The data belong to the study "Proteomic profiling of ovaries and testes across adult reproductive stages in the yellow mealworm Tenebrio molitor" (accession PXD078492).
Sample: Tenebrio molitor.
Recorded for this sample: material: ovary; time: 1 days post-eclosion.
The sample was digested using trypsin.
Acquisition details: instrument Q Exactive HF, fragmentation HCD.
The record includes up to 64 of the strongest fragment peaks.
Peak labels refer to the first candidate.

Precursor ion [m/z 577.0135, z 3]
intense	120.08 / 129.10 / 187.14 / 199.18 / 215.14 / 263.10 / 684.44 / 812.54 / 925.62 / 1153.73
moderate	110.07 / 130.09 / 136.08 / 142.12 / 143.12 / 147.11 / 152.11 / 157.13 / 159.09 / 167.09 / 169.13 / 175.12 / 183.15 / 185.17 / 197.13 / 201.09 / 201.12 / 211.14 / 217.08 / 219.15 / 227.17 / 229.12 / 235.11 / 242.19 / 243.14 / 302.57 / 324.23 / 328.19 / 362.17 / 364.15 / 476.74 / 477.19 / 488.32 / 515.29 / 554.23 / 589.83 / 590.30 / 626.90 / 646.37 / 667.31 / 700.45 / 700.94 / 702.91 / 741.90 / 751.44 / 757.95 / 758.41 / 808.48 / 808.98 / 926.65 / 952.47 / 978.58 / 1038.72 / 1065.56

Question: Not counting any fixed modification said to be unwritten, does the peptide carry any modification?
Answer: No modification to report.

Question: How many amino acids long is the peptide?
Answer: Residues: 15.

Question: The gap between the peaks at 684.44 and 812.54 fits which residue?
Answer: Peak-to-peak difference 128.10; matches lysine (K), residue mass 128.09.

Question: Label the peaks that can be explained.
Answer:
m/z 175.12: y1 +R
m/z 488.32: y4 +LIS
m/z 684.44: y6 +PV
m/z 812.54: y7 +K
m/z 925.62: y8 +L
m/z 1038.72: y9 +I
m/z 1153.73: y10 +D
m/z 626.90: y11++ +V
m/z 700.45: y12++ +F
m/z 757.95: y13++ +D
m/z 808.48: y14++ +T
m/z 215.14: b2 +LT
m/z 197.13: b2-H2O
m/z 187.14: a2
m/z 199.18: internal-IL-CO
m/z 201.12: internal-IS
m/z 217.08: internal-TD
m/z 227.17: internal-IL
m/z 229.12: internal-DI
m/z 235.11: internal-DF-CO
m/z 242.19: internal-LK
m/z 263.10: internal-DF
m/z 328.19: internal-VDI
m/z 362.17: internal-DFV
m/z 364.15: internal-TDF
m/z 120.08: Imm-F
m/z 808.98: y14++ M+1

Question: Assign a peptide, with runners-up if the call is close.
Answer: LTDFVDILKPVLISR
How sure: 99%
Alternatives: n/a

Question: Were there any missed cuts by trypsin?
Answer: No, none.

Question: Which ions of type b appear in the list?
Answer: b2.

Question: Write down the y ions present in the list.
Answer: y1, y4, y6, y7, y8, y9, y10, y11, y12, y13 and y14.